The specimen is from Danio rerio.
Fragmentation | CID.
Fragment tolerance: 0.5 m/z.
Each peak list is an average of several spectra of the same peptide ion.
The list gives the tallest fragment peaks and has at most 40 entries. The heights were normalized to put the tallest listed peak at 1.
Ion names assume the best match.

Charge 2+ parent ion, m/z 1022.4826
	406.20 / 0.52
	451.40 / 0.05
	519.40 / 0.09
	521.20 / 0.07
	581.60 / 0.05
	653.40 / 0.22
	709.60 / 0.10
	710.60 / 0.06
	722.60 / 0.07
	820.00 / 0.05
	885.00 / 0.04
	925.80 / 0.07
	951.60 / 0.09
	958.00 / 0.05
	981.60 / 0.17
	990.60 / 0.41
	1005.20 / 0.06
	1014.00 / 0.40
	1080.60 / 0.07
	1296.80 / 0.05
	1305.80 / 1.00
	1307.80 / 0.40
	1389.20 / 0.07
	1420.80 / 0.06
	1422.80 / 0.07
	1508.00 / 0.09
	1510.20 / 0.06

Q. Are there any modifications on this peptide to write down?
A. Yes. Modification entry: oxidation on M3.

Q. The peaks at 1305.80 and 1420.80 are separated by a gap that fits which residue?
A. The difference is 115.00, which corresponds to aspartate (D), residue mass 115.03.

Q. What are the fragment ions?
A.
mz,ion
406.20,b3-H2O
451.40,y3
519.40,b4-H2O
653.40,y10 2+
709.60,y5
710.60,y5 M+1
951.60,y7
958.00,y15 2+
1080.60,y8
1305.80,y10
1420.80,y11
1508.00,y12

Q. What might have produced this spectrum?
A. {"EFM(ox)ISDPKELEEEYLR": 0.99}

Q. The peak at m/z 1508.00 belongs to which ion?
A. It is y12 at m/z 1508.00: the last 12 residues (SDPKELEEEYLR), charge 1+.

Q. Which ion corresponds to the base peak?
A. The ion y10 accounts for m/z 1305.80: the last 10 residues (PKELEEEYLR), charge 1+.

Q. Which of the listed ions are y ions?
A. y3, y5, y7, y8, y10, y11, y12 and y15.